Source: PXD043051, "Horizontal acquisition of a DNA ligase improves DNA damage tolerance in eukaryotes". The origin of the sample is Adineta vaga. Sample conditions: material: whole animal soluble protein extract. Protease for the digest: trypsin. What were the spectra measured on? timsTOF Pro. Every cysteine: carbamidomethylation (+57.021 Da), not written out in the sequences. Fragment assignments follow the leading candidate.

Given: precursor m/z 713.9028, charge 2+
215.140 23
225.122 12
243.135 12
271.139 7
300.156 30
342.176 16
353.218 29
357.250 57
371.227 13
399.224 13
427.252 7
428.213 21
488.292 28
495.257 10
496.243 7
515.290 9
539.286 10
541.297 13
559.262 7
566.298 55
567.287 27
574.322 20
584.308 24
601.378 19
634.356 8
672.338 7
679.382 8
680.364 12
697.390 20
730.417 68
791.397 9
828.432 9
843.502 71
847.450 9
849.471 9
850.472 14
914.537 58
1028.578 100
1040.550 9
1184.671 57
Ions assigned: 215.140 = a2; 225.122 = b2-18; 243.135 = b2; 271.139 = internal-GVN; 300.156 = b3; 342.176 = internal-GVNA; 357.250 = y3; 371.227 = a4; 399.224 = b4; 427.252 = internal-AIEL; 428.213 = internal-NAIE; 488.292 = y4; 495.257 = b5-18; 496.243 = b5-17; 566.298 = b6-18; 584.308 = b6; 601.378 = y5; 679.382 = b7-18; 680.364 = b7-17; 697.390 = b7; 730.417 = y6; 843.502 = y7; 914.537 = y8; 1028.578 = y9; 1184.671 = y11
Likeliest peptide: ELGVNAIELMPIK [0.99]
Calculated monoisotopic mass: 1425.7901 Da; Backbone bonds with an ion: 9 of 12